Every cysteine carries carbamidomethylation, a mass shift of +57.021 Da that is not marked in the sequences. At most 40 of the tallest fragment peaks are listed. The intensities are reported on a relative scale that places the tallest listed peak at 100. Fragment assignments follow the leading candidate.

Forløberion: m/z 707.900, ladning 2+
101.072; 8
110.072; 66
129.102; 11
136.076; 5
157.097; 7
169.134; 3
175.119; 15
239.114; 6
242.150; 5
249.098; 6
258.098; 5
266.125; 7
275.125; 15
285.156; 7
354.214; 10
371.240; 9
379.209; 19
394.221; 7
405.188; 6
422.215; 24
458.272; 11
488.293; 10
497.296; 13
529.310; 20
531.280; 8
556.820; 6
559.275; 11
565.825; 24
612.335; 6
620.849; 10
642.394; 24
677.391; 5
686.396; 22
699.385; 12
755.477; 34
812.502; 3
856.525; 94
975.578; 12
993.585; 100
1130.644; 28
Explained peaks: 175.12 (y1), 371.24 (y3), 458.27 (y4), 529.31 (y5), 642.39 (y6), 755.48 (y7), 856.53 (y8), 993.59 (y9), 497.30 (y9^2), 1130.64 (y10), 565.83 (y10^2), 157.10 (b1), 285.16 (b2), 422.22 (b3), 559.28 (b4), 620.85 (b11^2), 354.21 (y3-NH3), 975.58 (y9-H2O), 488.29 (y9-H2O^2), 556.82 (y10-H2O^2), 405.19 (b3-NH3), 612.34 (b11-NH3^2), 129.10 (a1), 394.22 (a3), 531.28 (a4), 699.39 (prec-NH3^2), 239.11 (internal HT), 266.13 (internal QH), 275.13 (internal HH), 101.07 (Imm-Q), 110.07 (Imm-H)
Top candidate: (carb)-IQHHTLLASPVR
Assignment confidence: 90%
Mods: carbamylation on the N-terminus | Explained intensity: 89% | Bond coverage: 10 of 11 | From protein: Alpha-2-macroglobulin (A2M, Q7SIH1) | Protein positions: 699-710

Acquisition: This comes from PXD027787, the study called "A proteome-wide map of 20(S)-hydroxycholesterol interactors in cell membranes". The biological source of the sample is Mus musculus. Experimental condition: strain: NIH3T3; material: cell lysate; extract: biotinylated 20(S)-hydroxycholesterol probe pulldown. Digestion: trypsin. The fragmentation method was HCD.